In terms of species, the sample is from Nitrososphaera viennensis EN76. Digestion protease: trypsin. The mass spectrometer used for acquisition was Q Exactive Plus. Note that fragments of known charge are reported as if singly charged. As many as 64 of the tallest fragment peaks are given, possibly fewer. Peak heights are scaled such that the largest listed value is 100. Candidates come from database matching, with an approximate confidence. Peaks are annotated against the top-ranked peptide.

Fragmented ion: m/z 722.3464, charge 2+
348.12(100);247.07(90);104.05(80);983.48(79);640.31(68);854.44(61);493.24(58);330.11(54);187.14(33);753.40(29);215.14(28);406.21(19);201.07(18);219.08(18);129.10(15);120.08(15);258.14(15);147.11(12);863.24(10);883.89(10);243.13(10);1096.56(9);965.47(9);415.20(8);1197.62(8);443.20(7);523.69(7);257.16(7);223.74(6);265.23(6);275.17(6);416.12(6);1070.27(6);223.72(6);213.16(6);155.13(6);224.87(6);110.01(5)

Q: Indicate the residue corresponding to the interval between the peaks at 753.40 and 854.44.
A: The gap comes to 101.04. The residue that fits is threonine (T), residue mass 101.05.

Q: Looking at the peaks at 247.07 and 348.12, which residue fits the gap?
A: The peaks are 101.05 apart, matching threonine (T) with residue mass 101.05.

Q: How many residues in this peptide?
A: 12 residues.

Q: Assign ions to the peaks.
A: 348.12 is b3 | 247.07 is b2 | 104.05 is immonium M | 983.48 is y8 | 640.31 is y5 | 854.44 is y7 | 493.24 is y4 | 330.11 is b3-H2O | 187.14 is int. TL-CO | 753.40 is y6 | 215.14 is int. TL | 406.21 is y3 | 219.08 is a2 | 129.10 is y1-H2O | 120.08 is immonium F | 258.14 is y2-NH3 | 147.11 is y1 | 243.13 is int. LE | 1096.56 is y9 | 965.47 is y8-H2O | 1197.62 is y10 | 443.20 is b4-H2O | 257.16 is y2-H2O | 275.17 is y2

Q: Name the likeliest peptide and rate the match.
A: MDTLETIFSMQK - 99%

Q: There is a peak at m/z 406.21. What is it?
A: m/z 406.21, ion y3, the last 3 residues (MQK), charge 1+.

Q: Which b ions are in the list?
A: b2 and b3.